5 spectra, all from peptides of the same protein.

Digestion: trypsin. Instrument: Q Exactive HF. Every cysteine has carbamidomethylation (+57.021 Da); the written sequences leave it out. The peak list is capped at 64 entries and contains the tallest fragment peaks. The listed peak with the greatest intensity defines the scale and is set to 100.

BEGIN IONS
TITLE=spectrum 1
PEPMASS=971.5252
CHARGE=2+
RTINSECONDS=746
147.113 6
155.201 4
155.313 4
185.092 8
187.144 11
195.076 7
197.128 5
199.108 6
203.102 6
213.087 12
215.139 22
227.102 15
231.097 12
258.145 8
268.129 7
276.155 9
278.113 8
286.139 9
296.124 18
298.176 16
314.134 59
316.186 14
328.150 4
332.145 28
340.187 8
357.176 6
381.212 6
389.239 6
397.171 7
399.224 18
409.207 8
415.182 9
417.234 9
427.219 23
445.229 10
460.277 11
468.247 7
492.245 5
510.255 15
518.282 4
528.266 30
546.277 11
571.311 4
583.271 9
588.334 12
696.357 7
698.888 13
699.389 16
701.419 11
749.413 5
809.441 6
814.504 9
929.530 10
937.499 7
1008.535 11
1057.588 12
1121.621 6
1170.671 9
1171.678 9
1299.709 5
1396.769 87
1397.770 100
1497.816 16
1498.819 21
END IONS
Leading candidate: ETTLTPEIQDLLQAIEK [high]
Peak identities: y1+ 147.113 | internal TL-CO 187.144 | internal TL-H2O 197.128 | internal TP 199.108 | a2+ 203.102 | b2-H2O+ 213.087 | internal TL 215.139 | internal PE 227.102 | b2+ 231.097 | y2-H2O+ 258.145 | y2+ 276.155 | internal TTL-H2O 298.176 | b3-H2O+ 314.134 | internal TTL 316.186 | internal TPE 328.150 | b3+ 332.145 | internal PEI 340.187 | internal IQD 357.176 | y3+ 389.239 | a4+ 417.234 | b4-H2O+ 427.219 | b4+ 445.229 | y4+ 460.277 | internal PEIQ 468.247 | a5+ 518.282 | b5-H2O+ 528.266 | b5+ 546.277 | y5-NH3+ 571.311 | internal PEIQD 583.271 | y5+ 588.334 | internal PEIQDL 696.357 | y12++ 698.888 | y12++ isotope 699.389 | y6+ 701.419 | y13++ 749.413 | y7+ 814.504 | y8+ 929.530 | y9+ 1057.588 | y10+ 1170.671 | y10+ isotope 1171.678 | y11+ 1299.709 | y12+ 1396.769 | y12+ isotope 1397.770 | y13+ 1497.816 | y13+ isotope 1498.819

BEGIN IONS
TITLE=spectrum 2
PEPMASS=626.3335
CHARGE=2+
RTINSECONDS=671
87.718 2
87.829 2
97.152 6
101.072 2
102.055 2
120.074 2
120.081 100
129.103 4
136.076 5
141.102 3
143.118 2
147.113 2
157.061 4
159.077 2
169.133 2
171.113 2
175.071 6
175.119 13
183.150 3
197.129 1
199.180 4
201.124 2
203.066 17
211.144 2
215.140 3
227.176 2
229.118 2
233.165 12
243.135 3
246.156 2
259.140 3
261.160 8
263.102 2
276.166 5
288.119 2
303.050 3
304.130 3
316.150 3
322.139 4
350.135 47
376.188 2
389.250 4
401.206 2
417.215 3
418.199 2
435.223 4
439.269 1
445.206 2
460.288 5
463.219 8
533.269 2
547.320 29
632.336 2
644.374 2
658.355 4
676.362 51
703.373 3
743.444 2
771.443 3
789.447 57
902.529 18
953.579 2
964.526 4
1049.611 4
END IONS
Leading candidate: SDFLLESALTR [high]
Peak identities: imm. E 102.055 | imm. F 120.081 | internal SA 159.077 | a2+ 175.071 | y1+ 175.119 | internal LT-H2O 197.129 | internal LL-CO 199.180 | b2+ 203.066 | internal LT 215.140 | internal LL 227.176 | internal FL-CO 233.165 | internal LE 243.135 | y2-NH3+ 259.140 | internal FL 261.160 | internal DF 263.102 | y2+ 276.166 | internal ESA 288.119 | a3+ 322.139 | b3+ 350.135 | internal DFL 376.188 | y3+ 389.250 | internal LESA 401.206 | a4+ 435.223 | b4-H2O+ 445.206 | y4+ 460.288 | b4+ 463.219 | y5+ 547.320 | y6-H2O+ 658.355 | y6+ 676.362 | y7-H2O+ 771.443 | y7+ 789.447 | y8+ 902.529

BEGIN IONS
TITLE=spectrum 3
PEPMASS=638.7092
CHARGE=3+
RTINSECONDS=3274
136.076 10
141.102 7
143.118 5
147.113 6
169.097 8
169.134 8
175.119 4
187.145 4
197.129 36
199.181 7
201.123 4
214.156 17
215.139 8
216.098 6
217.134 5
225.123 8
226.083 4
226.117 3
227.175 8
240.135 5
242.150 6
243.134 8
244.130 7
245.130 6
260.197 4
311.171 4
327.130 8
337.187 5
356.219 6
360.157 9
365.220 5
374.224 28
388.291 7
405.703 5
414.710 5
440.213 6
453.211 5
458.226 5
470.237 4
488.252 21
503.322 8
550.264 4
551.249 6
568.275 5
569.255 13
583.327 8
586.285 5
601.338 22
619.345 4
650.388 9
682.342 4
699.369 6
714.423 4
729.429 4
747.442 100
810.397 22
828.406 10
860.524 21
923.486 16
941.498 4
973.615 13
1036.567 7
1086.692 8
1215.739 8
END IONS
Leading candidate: QIENTLELLLPFDKLK [high]
Peak identities: y1+ 147.113 | internal TL-CO 187.145 | internal TL-H2O 197.129 | internal LL-CO 199.181 | a2+ 214.156 | internal TL 215.139 | internal NT 216.098 | internal PF-CO 217.134 | b2-NH3+ 225.123 | internal LL 227.175 | b2+ 242.150 | internal IE 243.134 | internal DK 244.130 | internal PF 245.130 | y2+ 260.197 | internal LEL 356.219 | internal PFD 360.157 | y6-H2O++ 365.220 | y6++ 374.224 | y3+ 388.291 | internal IENT 458.226 | internal PFDK 488.252 | y4+ 503.322 | b5-H2O+ 568.275 | b5-NH3+ 569.255 | b5+ 586.285 | internal PFDKL 601.338 | y5+ 650.388 | b6-NH3+ 682.342 | b6+ 699.369 | y6-H2O+ 729.429 | y6+ 747.442 | b7-H2O+ 810.397 | b7+ 828.406 | y7+ 860.524 | b8-H2O+ 923.486 | b8+ 941.498 | y8+ 973.615 | b9-H2O+ 1036.567 | y9+ 1086.692 | y10+ 1215.739

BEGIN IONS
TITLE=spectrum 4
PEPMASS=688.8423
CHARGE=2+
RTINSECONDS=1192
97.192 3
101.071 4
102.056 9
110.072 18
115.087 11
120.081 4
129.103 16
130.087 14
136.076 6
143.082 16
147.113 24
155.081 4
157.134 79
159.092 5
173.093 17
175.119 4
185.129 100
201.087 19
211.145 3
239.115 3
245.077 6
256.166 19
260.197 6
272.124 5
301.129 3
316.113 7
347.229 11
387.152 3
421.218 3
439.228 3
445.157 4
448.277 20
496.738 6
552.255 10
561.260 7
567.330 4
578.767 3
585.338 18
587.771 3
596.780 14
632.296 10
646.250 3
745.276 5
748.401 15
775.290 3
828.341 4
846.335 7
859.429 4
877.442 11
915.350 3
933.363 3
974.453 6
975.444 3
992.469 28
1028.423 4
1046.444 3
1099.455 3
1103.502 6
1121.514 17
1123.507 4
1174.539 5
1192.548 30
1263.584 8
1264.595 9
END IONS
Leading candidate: LAAEDEYHTSLK [high]
Peak identities: imm. E 102.056 | imm. H 110.072 | internal AA-CO 115.087 | y1-H2O+ 129.103 | y1-NH3+ 130.087 | imm. Y 136.076 | internal AA 143.082 | y1+ 147.113 | a2+ 157.134 | internal AE-CO 173.093 | b2+ 185.129 | internal AE 201.087 | internal HT 239.115 | internal ED 245.077 | b3+ 256.166 | y2+ 260.197 | internal AAE 272.124 | internal YH 301.129 | internal AED 316.113 | y3+ 347.229 | internal AAED 387.152 | y7++ 439.228 | internal AEDE 445.157 | y4+ 448.277 | y8++ 496.738 | y9-H2O++ 552.255 | y9++ 561.260 | y5-H2O+ 567.330 | y5+ 585.338 | y10-H2O++ 587.771 | y10++ 596.780 | y11++ 632.296 | y6+ 748.401 | y7-H2O+ 859.429 | y7+ 877.442 | y8-H2O+ 974.453 | y8-NH3+ 975.444 | y8+ 992.469 | y9-H2O+ 1103.502 | y9+ 1121.514 | y10-H2O+ 1174.539 | y10+ 1192.548 | y11+ 1263.584 | y11+ isotope 1264.595

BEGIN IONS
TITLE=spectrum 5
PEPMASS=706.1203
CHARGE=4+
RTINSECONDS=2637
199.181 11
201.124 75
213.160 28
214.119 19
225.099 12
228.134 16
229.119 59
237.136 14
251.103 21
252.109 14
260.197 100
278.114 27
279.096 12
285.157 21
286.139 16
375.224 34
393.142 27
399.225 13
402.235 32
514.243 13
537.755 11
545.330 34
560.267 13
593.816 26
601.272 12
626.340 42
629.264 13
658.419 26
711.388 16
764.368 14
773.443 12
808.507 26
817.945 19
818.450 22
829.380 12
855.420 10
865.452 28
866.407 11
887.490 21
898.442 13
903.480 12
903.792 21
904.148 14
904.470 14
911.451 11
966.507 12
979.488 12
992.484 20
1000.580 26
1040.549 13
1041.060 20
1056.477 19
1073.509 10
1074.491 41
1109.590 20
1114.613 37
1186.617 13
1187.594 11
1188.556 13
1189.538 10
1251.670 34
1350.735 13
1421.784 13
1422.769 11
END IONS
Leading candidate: LDYNVHSSTGINVAVHNLNDLGIDIK [high]
Peak identities: a2+ 201.124 | internal NV 214.119 | internal HS 225.099 | internal IN 228.134 | b2+ 229.119 | internal VH 237.136 | internal DY-CO 251.103 | internal HN 252.109 | y2+ 260.197 | internal YN 278.114 | internal DY 279.096 | internal GIN 285.157 | internal DLG 286.139 | y3+ 375.224 | internal DYN 393.142 | internal DLGI 399.225 | internal YNVH 514.243 | b10++ 537.755 | y5+ 545.330 | y11++ 626.340 | y6+ 658.419 | y13++ 711.388 | y7+ 773.443 | y15++ 817.945 | y15++ isotope 818.450 | b7+ 829.380 | y8+ 887.490 | b17++ 911.451 | y9+ 1000.580 | y20++ 1040.549 | b10-H2O+ 1056.477 | b20-H2O++ 1073.509 | b10+ 1074.491 | y10+ 1114.613 | y11+ 1251.670 | y12+ 1350.735 | y13+ 1421.784

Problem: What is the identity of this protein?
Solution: Apolipophorins (Q9U943, Locusta migratoria).